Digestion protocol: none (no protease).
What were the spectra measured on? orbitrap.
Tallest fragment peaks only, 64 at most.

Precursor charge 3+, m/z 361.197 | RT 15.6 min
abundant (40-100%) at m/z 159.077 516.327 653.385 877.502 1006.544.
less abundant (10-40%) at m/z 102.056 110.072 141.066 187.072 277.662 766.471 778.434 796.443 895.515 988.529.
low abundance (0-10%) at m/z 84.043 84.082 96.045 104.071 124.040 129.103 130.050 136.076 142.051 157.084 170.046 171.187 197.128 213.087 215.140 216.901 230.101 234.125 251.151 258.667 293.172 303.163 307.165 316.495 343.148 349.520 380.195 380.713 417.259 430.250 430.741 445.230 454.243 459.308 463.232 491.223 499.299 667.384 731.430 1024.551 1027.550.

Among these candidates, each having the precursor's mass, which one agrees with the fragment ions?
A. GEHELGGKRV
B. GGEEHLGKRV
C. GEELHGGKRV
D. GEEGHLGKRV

Candidate C: GEELHGGKRV.

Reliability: 99%
Annotated peaks:
y4: 459.308
y5: 516.327
y5^2: 258.667
y6: 653.385
y7: 766.471
y8: 895.515
y9: 1024.551
b2: 187.072
y5-17: 499.299
y8-18: 877.502
y9-18: 1006.544
a2: 159.077
internal LH: 251.151
internal ELH: 380.195
immonium K-17: 84.082
immonium E: 102.056
immonium H: 110.072